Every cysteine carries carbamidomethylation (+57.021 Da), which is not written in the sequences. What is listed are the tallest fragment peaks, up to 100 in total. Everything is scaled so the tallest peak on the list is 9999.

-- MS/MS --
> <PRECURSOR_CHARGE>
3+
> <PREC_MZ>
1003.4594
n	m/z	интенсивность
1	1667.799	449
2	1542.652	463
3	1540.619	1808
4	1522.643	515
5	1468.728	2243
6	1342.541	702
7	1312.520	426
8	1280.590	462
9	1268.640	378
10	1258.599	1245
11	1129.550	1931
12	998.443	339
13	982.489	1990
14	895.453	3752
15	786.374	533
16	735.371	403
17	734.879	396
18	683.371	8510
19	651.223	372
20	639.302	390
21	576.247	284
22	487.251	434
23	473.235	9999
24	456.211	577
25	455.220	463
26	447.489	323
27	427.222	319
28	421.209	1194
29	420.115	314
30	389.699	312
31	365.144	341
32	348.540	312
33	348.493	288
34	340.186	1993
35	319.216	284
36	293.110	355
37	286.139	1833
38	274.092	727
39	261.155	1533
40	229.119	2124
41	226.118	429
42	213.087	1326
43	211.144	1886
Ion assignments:
ion	m/z
y2+	261.155
y4+	473.235
y6+	683.371
y8+	895.453
y9+	982.489
y10+	1129.550
y11+	1258.599
y13+	1468.728
y13++	734.879
y23++	1280.590
b2+	229.119
b3+	286.139
b12+	1342.541
y4-H2O+	455.220
y4-NH3+	456.211
b14-H2O+	1522.643
int(PI)	211.144
int(DP)	213.087
int(PIE)	340.186
int(GYGS)	365.144
Likeliest peptide: VEGYGSVCSCKDPTPIEFSPDPLPDNK
Estimated confidence: strong
Also possible: -
Formula: C130H198N32O46S2
Calculated mass: 3007.3579 Da
Explained intensity: 80%
Bond coverage: 12 of 26
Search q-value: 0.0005
Protein match: Protein O-linked-mannose beta-1,2-N-acetylglucosaminyltransferase 1 (POMGNT1, Q8WZA1)
Location: 272-298
Taxon: Homo sapiens
Precursor neutral mass: 3007.356 Da
Stretches of unproven order: V1-E2, G5-D12, P13-T14, P15-I16, P20-D21, P22-L23, P24-D25, N26-K27

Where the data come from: The sample under study is from Homo sapiens. Recorded for this sample: material: cerebrospinal fluid. Cleavage enzyme: trypsin. Analysis was carried out on Q Exactive. Where isotope peaks gave a fragment's charge, it was converted to its singly charged m/z.